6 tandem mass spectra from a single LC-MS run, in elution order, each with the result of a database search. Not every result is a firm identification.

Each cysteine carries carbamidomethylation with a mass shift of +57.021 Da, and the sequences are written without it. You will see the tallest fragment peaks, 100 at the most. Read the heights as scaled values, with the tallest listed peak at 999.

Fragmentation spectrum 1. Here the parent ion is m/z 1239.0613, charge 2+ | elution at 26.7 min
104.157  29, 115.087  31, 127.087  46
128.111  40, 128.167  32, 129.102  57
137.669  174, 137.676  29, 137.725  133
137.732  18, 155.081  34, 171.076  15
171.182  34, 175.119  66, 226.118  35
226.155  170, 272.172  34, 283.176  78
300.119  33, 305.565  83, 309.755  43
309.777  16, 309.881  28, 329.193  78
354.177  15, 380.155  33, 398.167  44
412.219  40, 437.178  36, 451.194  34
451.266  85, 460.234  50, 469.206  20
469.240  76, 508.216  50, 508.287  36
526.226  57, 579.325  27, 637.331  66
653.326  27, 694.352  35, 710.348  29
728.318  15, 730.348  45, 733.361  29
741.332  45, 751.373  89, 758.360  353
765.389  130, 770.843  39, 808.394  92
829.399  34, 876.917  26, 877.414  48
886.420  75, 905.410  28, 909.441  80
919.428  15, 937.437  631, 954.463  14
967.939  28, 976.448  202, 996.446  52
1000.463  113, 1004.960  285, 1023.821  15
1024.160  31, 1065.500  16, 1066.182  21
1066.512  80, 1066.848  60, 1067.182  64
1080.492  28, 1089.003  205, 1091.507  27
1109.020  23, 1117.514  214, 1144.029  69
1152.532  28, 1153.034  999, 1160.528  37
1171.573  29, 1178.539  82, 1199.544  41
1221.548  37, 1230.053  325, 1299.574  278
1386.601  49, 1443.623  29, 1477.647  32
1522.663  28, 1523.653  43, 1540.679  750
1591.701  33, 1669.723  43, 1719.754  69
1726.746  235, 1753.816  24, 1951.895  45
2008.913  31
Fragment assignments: {"internal-GP-28": 127.087, "internal-GP": 155.081, "internal-P[+15.9949]G": 171.076, "y1": 175.119, "internal-AGP": 226.118, "internal-PK": 226.155, "y2": 272.172, "internal-GPK": 283.176, "internal-P[+15.9949]GE": 300.119, "y3": 329.193, "b5-18": 380.155, "b5": 398.167, "internal-PKGE": 412.219, "b6-18": 451.194, "internal-PAGPK": 451.266, "y4": 460.234, "b6": 469.206, "b7-18": 508.216, "internal-PAGPKG": 508.287, "b7": 526.226, "b9-18": 733.361, "y7-17": 741.332, "b9": 751.373, "y7": 758.360, "y16^2": 770.843, "b10": 808.394, "y8": 829.399, "y9": 886.420, "a11": 909.441, "b11-18": 919.428, "b11": 937.437, "y20-17^2": 967.939, "y20^2": 976.448, "y21-17^2": 996.446, "y10": 1000.463, "y21^2": 1004.960, "y23-17^2": 1080.492, "y23^2": 1089.003, "b13": 1091.507, "y24^2": 1117.514, "y25-18^2": 1144.029, "y25^2": 1153.034, "b14-18": 1160.528, "b14": 1178.539, "parent-18^2": 1230.053, "y13": 1299.574, "y14": 1386.601, "y15": 1443.623, "b17": 1477.647, "y16-18": 1522.663, "y16-17": 1523.653, "y16": 1540.679, "b18": 1591.701, "y17": 1669.723, "b20": 1719.754, "y18": 1726.746, "y20": 1951.895, "y21": 2008.913}
Possible identities: {"GDAGPAGPKGEPGSP[+15.9949]GENGAP[+15.9949]GQMGPR": "70%", "something else": "30%"}

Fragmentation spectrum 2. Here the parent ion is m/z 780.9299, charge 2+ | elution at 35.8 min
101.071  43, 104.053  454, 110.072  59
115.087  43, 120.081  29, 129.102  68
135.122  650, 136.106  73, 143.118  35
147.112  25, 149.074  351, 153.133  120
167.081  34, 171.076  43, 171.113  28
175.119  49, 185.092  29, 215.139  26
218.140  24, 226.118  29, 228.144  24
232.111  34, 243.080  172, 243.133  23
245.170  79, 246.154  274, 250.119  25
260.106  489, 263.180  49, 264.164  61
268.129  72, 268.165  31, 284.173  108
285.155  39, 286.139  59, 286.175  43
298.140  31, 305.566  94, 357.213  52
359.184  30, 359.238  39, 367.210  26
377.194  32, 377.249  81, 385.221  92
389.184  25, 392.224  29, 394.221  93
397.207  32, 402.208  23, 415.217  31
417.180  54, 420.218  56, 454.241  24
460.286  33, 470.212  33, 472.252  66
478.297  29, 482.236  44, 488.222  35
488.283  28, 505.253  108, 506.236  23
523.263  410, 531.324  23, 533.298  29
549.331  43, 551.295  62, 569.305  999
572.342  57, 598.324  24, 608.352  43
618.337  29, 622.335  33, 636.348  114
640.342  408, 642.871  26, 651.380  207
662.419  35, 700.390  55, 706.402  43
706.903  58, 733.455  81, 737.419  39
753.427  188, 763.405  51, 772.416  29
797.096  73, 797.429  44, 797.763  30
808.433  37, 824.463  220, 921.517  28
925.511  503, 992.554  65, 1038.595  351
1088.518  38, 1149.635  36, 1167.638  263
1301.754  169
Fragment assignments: {"Q immonium": 101.071, "M immonium": 104.053, "y1-18": 135.122, "y1-17": 136.106, "y1": 153.133, "internal-PS-18": 167.081, "internal-PS": 185.092, "internal-IT": 215.139, "a2": 232.111, "b2-17": 243.080, "internal-EI": 243.133, "internal-K[+6.0201]E-18": 246.154, "b2": 260.106, "internal-QK[+6.0201]": 263.180, "internal-K[+6.0201]E": 264.164, "internal-PST-18": 268.129, "internal-ITA-18": 268.165, "y2": 284.173, "internal-PST": 286.139, "internal-ITA": 286.175, "internal-TALA": 357.213, "internal-K[+6.0201]EI-18": 359.238, "y3-18": 367.210, "b3-17": 377.194, "internal-K[+6.0201]EI": 377.249, "y3": 385.221, "internal-QK[+6.0201]E": 392.224, "b3": 394.221, "internal-EITA": 415.217, "internal-PSTM": 417.180, "y4-18": 454.241, "y4": 472.252, "internal-K[+6.0201]EIT": 478.297, "b4-18": 505.253, "b4-17": 506.236, "b4": 523.263, "y5-18": 551.295, "y5": 569.305, "a5": 608.352, "b5-18": 618.337, "y6-18": 622.335, "b5": 636.348, "y6": 640.342, "y12-17^2": 642.871, "y12^2": 651.380, "y13-18^2": 706.402, "y13-17^2": 706.903, "y7": 753.427, "parent-17^2": 772.416, "b7": 808.433, "y8": 824.463, "b8": 921.517, "y9": 925.511, "b9": 992.554, "y10": 1038.595, "y11-18": 1149.635, "y11": 1167.638, "y12": 1301.754}
Possible identities: {"MQK[+6.0201]EITALAPSTMK[+6.0201]": "99%"}

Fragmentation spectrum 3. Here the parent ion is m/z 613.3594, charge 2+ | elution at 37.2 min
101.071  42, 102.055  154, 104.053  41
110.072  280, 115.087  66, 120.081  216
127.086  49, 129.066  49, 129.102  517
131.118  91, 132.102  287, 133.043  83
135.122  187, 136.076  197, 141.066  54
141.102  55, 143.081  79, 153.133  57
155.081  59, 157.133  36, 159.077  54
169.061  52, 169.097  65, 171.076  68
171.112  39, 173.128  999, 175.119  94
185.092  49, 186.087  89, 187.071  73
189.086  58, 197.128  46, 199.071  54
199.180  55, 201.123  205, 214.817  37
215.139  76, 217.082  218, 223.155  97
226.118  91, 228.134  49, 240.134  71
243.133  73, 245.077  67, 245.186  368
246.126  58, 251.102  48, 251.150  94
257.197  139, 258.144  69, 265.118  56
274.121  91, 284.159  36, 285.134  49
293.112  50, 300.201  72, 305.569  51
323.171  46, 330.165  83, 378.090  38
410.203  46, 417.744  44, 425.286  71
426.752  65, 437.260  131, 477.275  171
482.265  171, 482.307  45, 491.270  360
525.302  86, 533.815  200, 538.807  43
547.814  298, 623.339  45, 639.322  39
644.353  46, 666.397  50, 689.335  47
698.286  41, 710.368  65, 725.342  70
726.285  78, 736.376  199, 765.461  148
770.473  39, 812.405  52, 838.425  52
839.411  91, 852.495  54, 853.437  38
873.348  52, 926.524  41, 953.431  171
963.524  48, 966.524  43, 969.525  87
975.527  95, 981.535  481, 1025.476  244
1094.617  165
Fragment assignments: {"E immonium": 102.055, "y1": 132.102, "internal-PAG": 226.118, "y2": 245.186, "b2": 257.197, "internal-PSV": 284.159, "internal-PAGP": 323.171, "internal-SEL": 330.165, "internal-PAGPS": 410.203, "b9-18^2": 417.744, "b4": 425.286, "b9^2": 426.752, "b10-18^2": 482.265, "b5": 482.307, "b10^2": 491.270, "b11-18^2": 538.807, "b11^2": 547.814, "b7": 666.397, "b8": 765.461, "b9": 852.495, "b10-18": 963.524, "y10": 969.525, "b10": 981.535, "b11": 1094.617}
Possible identities: {"KKPAGPSVSELI": "99%"}

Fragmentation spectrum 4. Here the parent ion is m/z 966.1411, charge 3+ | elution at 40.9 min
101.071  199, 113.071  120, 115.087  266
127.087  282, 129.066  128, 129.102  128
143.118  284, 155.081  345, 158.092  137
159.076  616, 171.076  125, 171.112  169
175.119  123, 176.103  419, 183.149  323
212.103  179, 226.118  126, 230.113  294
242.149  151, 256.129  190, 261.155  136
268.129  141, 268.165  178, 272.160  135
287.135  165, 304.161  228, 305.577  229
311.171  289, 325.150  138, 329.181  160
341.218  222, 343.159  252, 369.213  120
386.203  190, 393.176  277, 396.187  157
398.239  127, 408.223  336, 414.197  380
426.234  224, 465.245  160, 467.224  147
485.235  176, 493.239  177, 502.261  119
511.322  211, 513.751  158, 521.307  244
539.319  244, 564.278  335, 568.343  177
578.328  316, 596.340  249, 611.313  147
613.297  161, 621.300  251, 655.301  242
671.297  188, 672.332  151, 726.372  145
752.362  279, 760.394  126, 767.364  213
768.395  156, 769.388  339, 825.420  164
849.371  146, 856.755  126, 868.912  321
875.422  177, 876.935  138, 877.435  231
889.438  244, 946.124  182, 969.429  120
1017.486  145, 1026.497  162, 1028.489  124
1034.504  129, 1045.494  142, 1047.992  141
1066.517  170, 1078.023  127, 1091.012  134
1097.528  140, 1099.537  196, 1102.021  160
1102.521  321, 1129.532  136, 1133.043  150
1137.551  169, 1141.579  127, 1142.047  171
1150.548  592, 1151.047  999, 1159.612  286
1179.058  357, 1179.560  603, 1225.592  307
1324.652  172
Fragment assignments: {"Q immonium": 101.071, "y1-17": 158.092, "y1": 175.119, "y8^2": 513.751, "y11^2": 613.297, "y6": 760.394, "y16^2": 876.935, "y16^2+i": 877.435, "y7": 889.438, "b9-17": 969.429, "y8": 1026.497, "y9": 1097.528, "y10-18": 1150.548, "y11": 1225.592, "y12": 1324.652}
Possible identities: {"LDN[+0.9840]ARQSAERNSNLVGAAHEELQQSR with an M+2 precursor": "30%", "LDNARQSAERN[+0.9840]SNLVGAAHEELQQSR with an M+2 precursor": "20%", "LDNARQ[+0.9840]SAERNSNLVGAAHEELQQSR with an M+2 precursor": "15%", "LDNARQSAERNSN[+0.9840]LVGAAHEELQQSR with an M+2 precursor": "10%", "something else": "25%"}

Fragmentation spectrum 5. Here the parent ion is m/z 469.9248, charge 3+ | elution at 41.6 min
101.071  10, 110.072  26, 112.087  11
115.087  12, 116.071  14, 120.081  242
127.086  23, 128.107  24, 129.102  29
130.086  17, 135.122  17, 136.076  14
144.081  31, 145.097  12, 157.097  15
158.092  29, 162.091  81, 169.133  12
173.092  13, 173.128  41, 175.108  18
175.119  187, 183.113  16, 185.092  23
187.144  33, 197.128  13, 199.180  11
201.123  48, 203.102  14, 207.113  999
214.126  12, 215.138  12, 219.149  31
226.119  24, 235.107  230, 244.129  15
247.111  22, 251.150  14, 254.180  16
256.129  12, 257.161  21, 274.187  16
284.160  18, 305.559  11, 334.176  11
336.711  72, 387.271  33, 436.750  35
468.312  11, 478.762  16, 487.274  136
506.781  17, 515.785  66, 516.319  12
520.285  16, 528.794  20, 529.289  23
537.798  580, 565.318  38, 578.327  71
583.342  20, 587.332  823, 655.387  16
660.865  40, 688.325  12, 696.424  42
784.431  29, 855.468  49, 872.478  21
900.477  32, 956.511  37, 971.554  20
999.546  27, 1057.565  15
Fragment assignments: {"R-17 immonium": 112.087, "F immonium": 120.081, "internal-TA-28": 145.097, "y1-17": 158.092, "internal-TA": 173.092, "internal-VT-28": 173.128, "internal-TT-28": 175.108, "y1": 175.119, "internal-VT-18": 183.113, "internal-TT-18": 185.092, "internal-VT": 201.123, "internal-TT": 203.102, "a2": 207.113, "b2": 235.107, "y2-17": 257.161, "y2": 274.187, "b3": 334.176, "y5^2": 336.711, "y3": 387.271, "y7^2": 436.750, "y8-17^2": 478.762, "y8^2": 487.274, "y9-18^2": 528.794, "y9-17^2": 529.289, "y9^2": 537.798, "y10-18^2": 578.327, "y10^2": 587.332, "y5-17": 655.387, "y11^2": 660.865, "y6-17": 784.431, "y7-17": 855.468, "y8-17": 956.511, "y9-17": 1057.565}
Possible identities: {"SFVTTAEREIVR": "99%"}

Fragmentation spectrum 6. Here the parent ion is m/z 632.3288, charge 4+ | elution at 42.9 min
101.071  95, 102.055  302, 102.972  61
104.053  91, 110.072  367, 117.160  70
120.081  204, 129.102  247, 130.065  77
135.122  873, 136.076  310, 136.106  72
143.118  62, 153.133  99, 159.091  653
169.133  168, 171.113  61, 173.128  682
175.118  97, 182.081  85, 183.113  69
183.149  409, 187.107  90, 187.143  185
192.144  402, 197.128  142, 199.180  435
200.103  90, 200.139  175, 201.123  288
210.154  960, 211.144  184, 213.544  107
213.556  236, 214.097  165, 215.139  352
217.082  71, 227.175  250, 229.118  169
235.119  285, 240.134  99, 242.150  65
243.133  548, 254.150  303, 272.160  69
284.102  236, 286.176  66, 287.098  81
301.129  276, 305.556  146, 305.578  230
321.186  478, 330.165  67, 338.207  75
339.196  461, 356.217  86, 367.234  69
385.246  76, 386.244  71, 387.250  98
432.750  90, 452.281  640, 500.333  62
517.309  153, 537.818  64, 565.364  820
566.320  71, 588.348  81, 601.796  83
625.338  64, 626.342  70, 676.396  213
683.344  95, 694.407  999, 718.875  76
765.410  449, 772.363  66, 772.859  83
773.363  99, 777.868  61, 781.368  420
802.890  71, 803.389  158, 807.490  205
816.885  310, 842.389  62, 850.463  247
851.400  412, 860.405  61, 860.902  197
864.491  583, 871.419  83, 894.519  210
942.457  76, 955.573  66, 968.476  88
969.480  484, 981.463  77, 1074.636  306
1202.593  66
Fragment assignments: {"E immonium": 102.055, "H immonium": 110.072, "y1-18": 135.122, "y1-17": 136.106, "y1": 153.133, "W immonium": 159.091, "y2-18": 192.144, "y2": 210.154, "internal-ASL-18": 254.150, "internal-ASL": 272.160, "b2-17": 284.102, "b2": 301.129, "y3-18": 321.186, "internal-SLE": 330.165, "internal-LEL-18": 338.207, "y3": 339.196, "internal-LEL": 356.217, "y4": 452.281, "y5": 565.364, "b10^2": 601.796, "y6-18": 676.396, "y6": 694.407, "b15-18^2": 772.363, "b15-17^2": 772.859, "b15-17^2+i": 773.363, "b15^2": 781.368, "y7": 807.490, "b16^2": 816.885, "b17-18^2": 851.400, "b17^2": 860.405, "y8": 894.519, "b19^2": 981.463, "b10": 1202.593}
Possible identities: {"WNTEDK[+6.0201]VSHVSTGGGASLELLEGK[+6.0201]": "90%"}

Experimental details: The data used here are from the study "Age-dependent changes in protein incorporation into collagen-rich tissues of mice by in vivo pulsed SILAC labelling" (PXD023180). The sample under study is from Mus musculus. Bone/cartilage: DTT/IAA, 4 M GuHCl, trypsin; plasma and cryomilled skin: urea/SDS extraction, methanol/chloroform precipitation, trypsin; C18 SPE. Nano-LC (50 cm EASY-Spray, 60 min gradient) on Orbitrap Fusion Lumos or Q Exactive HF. Experimental condition: treatment: pulsed SILAC heavy lysine diet. Proteolysis was carried out with trypsin. These are HCD spectra.